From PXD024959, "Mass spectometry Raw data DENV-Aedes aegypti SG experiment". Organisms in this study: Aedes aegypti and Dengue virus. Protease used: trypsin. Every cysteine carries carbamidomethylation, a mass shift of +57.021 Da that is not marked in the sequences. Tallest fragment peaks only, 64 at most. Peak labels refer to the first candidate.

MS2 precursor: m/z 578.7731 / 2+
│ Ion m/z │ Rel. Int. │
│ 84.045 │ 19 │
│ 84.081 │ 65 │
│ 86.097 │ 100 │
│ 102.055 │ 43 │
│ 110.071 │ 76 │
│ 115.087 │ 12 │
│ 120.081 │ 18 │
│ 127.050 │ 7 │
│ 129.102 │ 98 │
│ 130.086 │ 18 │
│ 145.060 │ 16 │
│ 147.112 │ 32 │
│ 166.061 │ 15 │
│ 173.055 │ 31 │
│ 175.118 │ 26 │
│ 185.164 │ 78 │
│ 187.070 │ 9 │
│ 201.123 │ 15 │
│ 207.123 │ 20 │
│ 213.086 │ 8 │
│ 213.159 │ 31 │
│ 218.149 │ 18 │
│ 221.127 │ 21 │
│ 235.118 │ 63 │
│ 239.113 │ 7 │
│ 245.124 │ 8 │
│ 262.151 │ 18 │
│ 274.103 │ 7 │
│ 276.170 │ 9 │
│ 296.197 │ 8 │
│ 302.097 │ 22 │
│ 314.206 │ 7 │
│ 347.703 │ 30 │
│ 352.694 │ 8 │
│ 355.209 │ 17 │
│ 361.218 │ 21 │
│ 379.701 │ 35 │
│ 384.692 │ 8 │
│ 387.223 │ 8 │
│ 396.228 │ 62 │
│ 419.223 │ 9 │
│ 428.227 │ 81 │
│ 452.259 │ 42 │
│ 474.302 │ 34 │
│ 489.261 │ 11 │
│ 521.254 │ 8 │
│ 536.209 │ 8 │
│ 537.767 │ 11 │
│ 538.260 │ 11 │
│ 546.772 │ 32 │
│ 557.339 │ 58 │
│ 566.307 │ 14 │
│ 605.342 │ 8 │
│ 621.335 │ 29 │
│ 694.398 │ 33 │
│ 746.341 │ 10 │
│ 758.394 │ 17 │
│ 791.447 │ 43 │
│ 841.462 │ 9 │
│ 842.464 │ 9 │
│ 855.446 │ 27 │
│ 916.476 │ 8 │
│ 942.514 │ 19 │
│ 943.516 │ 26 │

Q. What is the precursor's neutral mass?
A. Evaluating 2 × (m/z − 1.00728) gives 1155.532 Da.

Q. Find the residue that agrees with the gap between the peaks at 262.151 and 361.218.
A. The distance between the peaks is 99.067, which fits the residue mass of valine (V), 99.068.

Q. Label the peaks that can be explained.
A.
- imm. L/I, 86.097
- y7++, 428.227
- imm. H, 110.071
- y7-CH4SO++, 396.228
- y5-CH4SO+, 557.339
- imm. E, 102.055
- y7-CH4SO+, 791.447
- y6++, 379.701
- y4+, 474.302
- y6-CH4SO+, 694.398
- prec-CH4SO++, 546.772
- b2+, 173.055
- y6-CH4SO++, 347.703
- y5+, 621.335
- y7+, 855.446
- y1+, 175.118
- b3+, 302.097
- y3+, 361.218
- imm. E-H2O, 84.045
- y2+, 262.151
- y6+, 758.394
- a2+, 145.060
- y9-CH4SO++, 489.261
- y7-H2O++, 419.223
- b5+, 536.209
- y9++, 521.254
- y2-NH3+, 245.124
- a3+, 274.103

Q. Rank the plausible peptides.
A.
1) N(+0.98)GEPHM(+15.99)IVSR (98%)

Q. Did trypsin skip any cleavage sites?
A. No missed cleavages.

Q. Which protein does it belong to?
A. Genome polyprotein (A0A3G1T119, Dengue virus), residues 121 to 130; number of other genes with the same peptide: 138.

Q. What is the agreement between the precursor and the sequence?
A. -2.3 ppm, based on a calculated m/z of 578.7744.